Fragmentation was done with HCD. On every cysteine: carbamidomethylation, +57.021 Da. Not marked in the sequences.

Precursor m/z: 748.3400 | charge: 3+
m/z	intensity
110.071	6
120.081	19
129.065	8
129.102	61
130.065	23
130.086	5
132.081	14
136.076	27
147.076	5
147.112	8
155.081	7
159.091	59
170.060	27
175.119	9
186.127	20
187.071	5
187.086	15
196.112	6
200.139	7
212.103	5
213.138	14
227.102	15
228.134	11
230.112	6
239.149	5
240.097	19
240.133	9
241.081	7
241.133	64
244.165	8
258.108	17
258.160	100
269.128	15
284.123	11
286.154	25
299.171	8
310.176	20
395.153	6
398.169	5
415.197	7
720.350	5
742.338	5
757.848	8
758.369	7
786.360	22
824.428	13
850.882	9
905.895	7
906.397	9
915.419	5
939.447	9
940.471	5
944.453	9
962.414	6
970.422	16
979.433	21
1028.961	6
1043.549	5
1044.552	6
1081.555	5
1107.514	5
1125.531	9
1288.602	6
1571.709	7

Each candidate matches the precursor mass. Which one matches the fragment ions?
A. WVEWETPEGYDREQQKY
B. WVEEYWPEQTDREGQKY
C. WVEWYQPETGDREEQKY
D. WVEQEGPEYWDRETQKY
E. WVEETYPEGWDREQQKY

Answer: D
The b and y ions that match come to 5 for A, 5 for B, 6 for C, 13 for D and 5 for E.

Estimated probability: 0.99
Fragment annotation: 136.076 [imm(Y)]; 147.076 [y2-NH3++]; 155.081 [int GP]; 159.091 [imm(W)]; 187.071 [int EG]; 212.103 [int TQ-H2O]; 227.102 [int PE]; 230.112 [int TQ]; 240.097 [int EQ-H2O]; 258.108 [int EQ]; 258.160 [a2]; 284.123 [int EGP]; 286.154 [b2]; 310.176 [y2]; 415.197 [b3]; 742.338 [precursor-H2O+++]; 757.848 [y11++]; 786.360 [y12++]; 824.428 [y6]; 850.882 [y13++]; 905.895 [y14-H2O++]; 906.397 [y14-NH3++]; 939.447 [y7]; 970.422 [y15-H2O++]; 979.433 [y15++]; 1028.961 [y16++]; 1107.514 [y8-H2O]; 1125.531 [y8]; 1288.602 [y9]; 1571.709 [y12]